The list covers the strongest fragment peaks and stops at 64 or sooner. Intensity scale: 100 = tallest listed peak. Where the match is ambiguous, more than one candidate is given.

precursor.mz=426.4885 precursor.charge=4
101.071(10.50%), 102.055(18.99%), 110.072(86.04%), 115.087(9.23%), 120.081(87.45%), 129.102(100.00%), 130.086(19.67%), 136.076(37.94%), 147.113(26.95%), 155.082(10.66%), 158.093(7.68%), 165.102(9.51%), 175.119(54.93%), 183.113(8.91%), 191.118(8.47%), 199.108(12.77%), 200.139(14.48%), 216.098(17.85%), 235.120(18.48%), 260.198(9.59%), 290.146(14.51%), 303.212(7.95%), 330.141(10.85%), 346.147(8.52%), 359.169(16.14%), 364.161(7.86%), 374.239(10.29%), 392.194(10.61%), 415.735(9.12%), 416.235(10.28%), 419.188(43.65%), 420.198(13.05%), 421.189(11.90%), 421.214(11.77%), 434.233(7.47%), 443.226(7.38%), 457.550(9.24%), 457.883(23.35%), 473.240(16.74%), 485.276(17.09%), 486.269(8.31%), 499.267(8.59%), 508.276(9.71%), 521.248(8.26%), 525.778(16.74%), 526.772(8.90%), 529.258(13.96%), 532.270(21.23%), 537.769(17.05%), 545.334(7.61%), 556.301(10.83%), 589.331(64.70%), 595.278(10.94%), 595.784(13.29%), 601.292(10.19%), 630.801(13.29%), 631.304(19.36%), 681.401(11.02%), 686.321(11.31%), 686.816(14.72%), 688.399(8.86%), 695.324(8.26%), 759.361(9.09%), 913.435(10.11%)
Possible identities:
1. AKETLKNETVSQNLK | high
Error: -0.7 ppm; Share of listed intensity explained: 28%; Bond coverage: 6 of 14; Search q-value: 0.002; Neutral mass: 1701.925 Da
Ion assignments:
101.071(10.50%) = imm(Q), 102.055(18.99%) = imm(E), 110.072(86.04%) = unassigned, 115.087(9.23%) = unassigned, 120.081(87.45%) = unassigned, 129.102(100.00%) = y_1-H2O, 130.086(19.67%) = y_1-NH3, 136.076(37.94%) = unassigned, 147.113(26.95%) = y_1, 155.082(10.66%) = unassigned, 158.093(7.68%) = unassigned, 165.102(9.51%) = unassigned, 175.119(54.93%) = unassigned, 183.113(8.91%) = b_2-NH3, 191.118(8.47%) = unassigned, 199.108(12.77%) = unassigned, 200.139(14.48%) = b_2, 216.098(17.85%) = unassigned, 235.120(18.48%) = unassigned, 260.198(9.59%) = y_2, 290.146(14.51%) = unassigned, 303.212(7.95%) = unassigned, 330.141(10.85%) = unassigned, 346.147(8.52%) = unassigned, 359.169(16.14%) = unassigned, 364.161(7.86%) = unassigned, 374.239(10.29%) = y_3, 392.194(10.61%) = unassigned, 415.735(9.12%) = unassigned, 416.235(10.28%) = unassigned, 419.188(43.65%) = unassigned, 420.198(13.05%) = unassigned, 421.189(11.90%) = unassigned, 421.214(11.77%) = unassigned, 434.233(7.47%) = unassigned, 443.226(7.38%) = unassigned, 457.550(9.24%) = unassigned, 457.883(23.35%) = unassigned, 473.240(16.74%) = unassigned, 485.276(17.09%) = y_4-NH3, 486.269(8.31%) = unassigned, 499.267(8.59%) = b_9-H2O++, 508.276(9.71%) = b_9++, 521.248(8.26%) = unassigned, 525.778(16.74%) = unassigned, 526.772(8.90%) = unassigned, 529.258(13.96%) = unassigned, 532.270(21.23%) = unassigned, 537.769(17.05%) = unassigned, 545.334(7.61%) = unassigned, 556.301(10.83%) = unassigned, 589.331(64.70%) = y_5, 595.278(10.94%) = unassigned, 595.784(13.29%) = unassigned, 601.292(10.19%) = unassigned, 630.801(13.29%) = unassigned, 631.304(19.36%) = unassigned, 681.401(11.02%) = unassigned, 686.321(11.31%) = unassigned, 686.816(14.72%) = unassigned, 688.399(8.86%) = y_6, 695.324(8.26%) = unassigned, 759.361(9.09%) = unassigned, 913.435(10.11%) = unassigned

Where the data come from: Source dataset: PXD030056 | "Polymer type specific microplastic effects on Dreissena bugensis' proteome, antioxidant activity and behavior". Source organism: Dreissena rostriformis bugensis. The protease used was trypsin. Spectra from Q Exactive HF-X.